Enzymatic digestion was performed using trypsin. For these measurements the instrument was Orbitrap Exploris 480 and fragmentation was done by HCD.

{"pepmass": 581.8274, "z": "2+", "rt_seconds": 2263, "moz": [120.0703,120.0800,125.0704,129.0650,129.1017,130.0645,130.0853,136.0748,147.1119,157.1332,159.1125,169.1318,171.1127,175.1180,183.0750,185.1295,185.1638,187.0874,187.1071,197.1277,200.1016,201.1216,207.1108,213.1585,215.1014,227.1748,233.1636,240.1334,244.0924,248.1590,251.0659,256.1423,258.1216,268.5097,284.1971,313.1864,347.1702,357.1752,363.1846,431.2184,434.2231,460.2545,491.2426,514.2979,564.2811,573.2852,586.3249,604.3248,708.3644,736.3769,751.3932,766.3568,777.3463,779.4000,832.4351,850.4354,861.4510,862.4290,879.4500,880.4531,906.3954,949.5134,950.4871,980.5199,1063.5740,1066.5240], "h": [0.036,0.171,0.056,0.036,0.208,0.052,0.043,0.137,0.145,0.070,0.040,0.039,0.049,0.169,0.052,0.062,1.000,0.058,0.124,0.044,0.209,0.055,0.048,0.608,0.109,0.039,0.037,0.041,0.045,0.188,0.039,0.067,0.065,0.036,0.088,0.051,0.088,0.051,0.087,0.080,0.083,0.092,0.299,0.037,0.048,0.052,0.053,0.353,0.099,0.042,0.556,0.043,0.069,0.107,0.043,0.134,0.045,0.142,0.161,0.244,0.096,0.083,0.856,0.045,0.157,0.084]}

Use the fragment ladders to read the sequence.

For precursor m/z 581.8274 and charge 2+: neutral mass 1161.640 Da.

Beginning at water plus a proton (19.018), read the y ions from the C-terminus:
y1 147.1119: +128.0941 = K
y2 248.1590: +101.0471 = T
y3 363.1846: +115.0256 = D
y4 434.2231: +71.0385 = A
y5 491.2426: +57.0195 = G
y6 604.3248: +113.0822 = L/I
y7 751.3932: +147.0684 = F
y8 879.4500: +128.0568 = Q
y9 950.4871: +71.0371 = A
y10 1063.5740: +113.0869 = L/I
How far from the last y ion to MH+? 99.07 = V

b series, read from the N-terminus, beginning at a proton (1.007):
b2 213.1585: +212.1512 = a gap that may be L/I + V (this step gives no order)
b3 284.1971: +71.0386 = A

Sequence matched: VLAQFIGADTK (theoretical mass 1161.639 Da). Telling L from I takes more than these masses.

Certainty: 99%
Peak identities:
y1: 147.11
y2: 248.16
y3: 363.18
y4: 434.22
y5: 491.24
y6: 604.32
y7: 751.39
y8: 879.45
y9: 950.49
y10: 1063.57
b2: 213.16
b3: 284.20
y1-H2O: 129.10
y1-NH3: 130.09
y8-NH3: 862.43
a2: 185.16
internal GA: 129.07
internal IG: 171.11
internal AQ: 200.10
internal GAD: 244.09
internal LAQ: 313.19
internal AQF: 347.17
internal IGAD: 357.18
internal LAQF: 460.25
imm F: 120.08